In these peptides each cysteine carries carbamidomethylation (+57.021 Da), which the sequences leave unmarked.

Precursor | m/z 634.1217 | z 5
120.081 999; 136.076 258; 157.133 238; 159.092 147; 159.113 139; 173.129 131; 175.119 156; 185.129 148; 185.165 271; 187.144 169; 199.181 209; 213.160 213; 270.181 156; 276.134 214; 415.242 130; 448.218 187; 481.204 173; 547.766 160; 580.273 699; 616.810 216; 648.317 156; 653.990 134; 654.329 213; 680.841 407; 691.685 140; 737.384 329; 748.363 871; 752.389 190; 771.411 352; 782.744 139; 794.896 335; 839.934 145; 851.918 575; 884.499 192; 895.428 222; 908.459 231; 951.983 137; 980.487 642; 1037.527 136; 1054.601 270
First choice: HVEDVPAFQALGSLNDLQFFRYNSKDR, 99%
Mass error: +2.8 ppm
Bond coverage: 14 of 26
Organism: Homo sapiens
Neutral mass: 3165.572 Da
Peak assignments:
imm(F)	120.081
b7	748.363
b5	580.273
y16^2	980.487
y13^2	851.918
y10^2	680.841
y12^2	794.896
y11^2	737.384
imm(Y)	136.076
int. AL-28	157.133
y14^2	908.459
b8	895.428
y9^2	616.810
int. FQ	276.134
y16^3+i	654.329
b8^2	448.218
b4	481.204
b10^2	547.766
y1	175.119
int. AL	185.129
y17^3	691.685
y15^2	951.983
y16^3	653.990

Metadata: Taxon: Homo sapiens. The sample: material: prostate tissue, FFPE radical prostatectomy; extract: whole cell protein extract, FASP digest; method: super-SILAC spike-in, SAX fractionation, Q Exactive. Cleavage enzyme: trypsin. The method of fragmentation was HCD.